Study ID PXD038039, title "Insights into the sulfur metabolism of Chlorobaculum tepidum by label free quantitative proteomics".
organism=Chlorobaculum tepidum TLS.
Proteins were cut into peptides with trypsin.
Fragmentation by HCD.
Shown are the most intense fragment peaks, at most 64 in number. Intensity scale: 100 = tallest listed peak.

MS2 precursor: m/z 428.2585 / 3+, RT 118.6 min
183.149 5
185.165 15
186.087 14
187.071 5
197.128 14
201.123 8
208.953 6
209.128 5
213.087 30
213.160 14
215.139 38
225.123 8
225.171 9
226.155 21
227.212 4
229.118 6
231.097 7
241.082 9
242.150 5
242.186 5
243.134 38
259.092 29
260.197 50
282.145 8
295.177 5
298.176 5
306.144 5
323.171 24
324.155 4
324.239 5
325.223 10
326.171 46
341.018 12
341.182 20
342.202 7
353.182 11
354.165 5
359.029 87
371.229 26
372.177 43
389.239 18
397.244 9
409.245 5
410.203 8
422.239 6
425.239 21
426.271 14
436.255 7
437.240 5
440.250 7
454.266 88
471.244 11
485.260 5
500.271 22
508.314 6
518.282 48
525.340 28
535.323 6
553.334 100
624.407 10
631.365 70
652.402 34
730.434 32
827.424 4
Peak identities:
- y2 +IK, 260.197
- y3 +E, 389.239
- y4 +E, 518.282
- y5 +L, 631.365
- y6 +V, 730.434
- b2 +KP, 226.155
- b3 +D, 341.182
- b4 +I, 454.266
- b5 +V, 553.334
- b6 +V, 652.402
- y2-H2O, 242.186
- y3-H2O, 371.229
- y4-H2O, 500.271
- b2-NH3, 209.128
- b3-H2O, 323.171
- b3-NH3, 324.155
- b4-H2O, 436.255
- b4-NH3, 437.240
- b5-H2O, 535.323
- a4, 426.271
- a5, 525.340
- a6, 624.407
- int IV-CO, 185.165
- int DI-CO, 201.123
- int PD, 213.087
- int IV, 213.160
- int LE-CO, 215.139
- int LE-H2O, 225.123
- int DI, 229.118
- int EE-CO, 231.097
- int EE-H2O, 241.082
- int LE, 243.134
- int EE, 259.092
- int PDI, 326.171
- int VLE, 342.202
- int LEE-H2O, 354.165
- int LEE, 372.177
- int PDIV, 425.239
- int VLEE, 471.244
- int LEEI, 485.260
Interpretation: KPDIVVLEEIK
Conf.: 99%
Elemental formula: C59H103N13O18 | Error: -0.6 ppm | Bond coverage: 8 of 10 | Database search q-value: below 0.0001 | Protein: AP (Apurinic or apyrimidinic) endonuclease, xth family (xth, Q8KAM0) | Protein positions: 26-36 | Species: Chlorobaculum tepidum | Order not fixed by the main ion series: K1-P2, I10-K11